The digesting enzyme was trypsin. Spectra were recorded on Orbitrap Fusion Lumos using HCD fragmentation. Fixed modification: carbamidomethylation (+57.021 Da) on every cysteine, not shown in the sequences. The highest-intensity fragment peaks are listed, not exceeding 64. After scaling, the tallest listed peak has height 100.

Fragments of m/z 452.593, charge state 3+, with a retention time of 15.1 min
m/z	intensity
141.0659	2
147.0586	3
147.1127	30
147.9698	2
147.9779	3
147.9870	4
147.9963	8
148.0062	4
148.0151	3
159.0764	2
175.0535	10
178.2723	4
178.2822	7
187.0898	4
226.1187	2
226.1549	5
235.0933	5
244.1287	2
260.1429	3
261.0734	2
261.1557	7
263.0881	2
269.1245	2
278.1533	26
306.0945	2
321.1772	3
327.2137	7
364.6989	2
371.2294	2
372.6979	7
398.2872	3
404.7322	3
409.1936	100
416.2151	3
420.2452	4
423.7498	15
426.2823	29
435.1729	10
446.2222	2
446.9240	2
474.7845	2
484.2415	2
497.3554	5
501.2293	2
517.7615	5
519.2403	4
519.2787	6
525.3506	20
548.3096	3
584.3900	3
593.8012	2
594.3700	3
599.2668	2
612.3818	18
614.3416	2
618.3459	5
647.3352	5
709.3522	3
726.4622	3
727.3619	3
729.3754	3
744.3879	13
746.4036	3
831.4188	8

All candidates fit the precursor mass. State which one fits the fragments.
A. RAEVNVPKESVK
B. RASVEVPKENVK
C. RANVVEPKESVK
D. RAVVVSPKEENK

RAVVVSPKEENK, labeled D. b and y ions that find a matching peak: 1 for A, 1 for B, 1 for C and 13 for D.

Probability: 0.99
Annotated peaks:
147.1127 y1
426.2823 b4
525.3506 b5
612.3818 b6
744.3879 y6
831.4188 y7
327.2137 b3
372.6979 y6^2+
261.1557 y2
647.3352 y5
497.3554 a5
519.2403 y4
187.0898 y3-17^2+
594.3700 b6-18
727.3619 y6-17
584.3900 a6
416.2151 y7^2+
398.2872 a4
548.3096 b10^2+
484.2415 internal PKEE
244.1287 y2-17
501.2293 y4-18
474.7845 b9-18^2+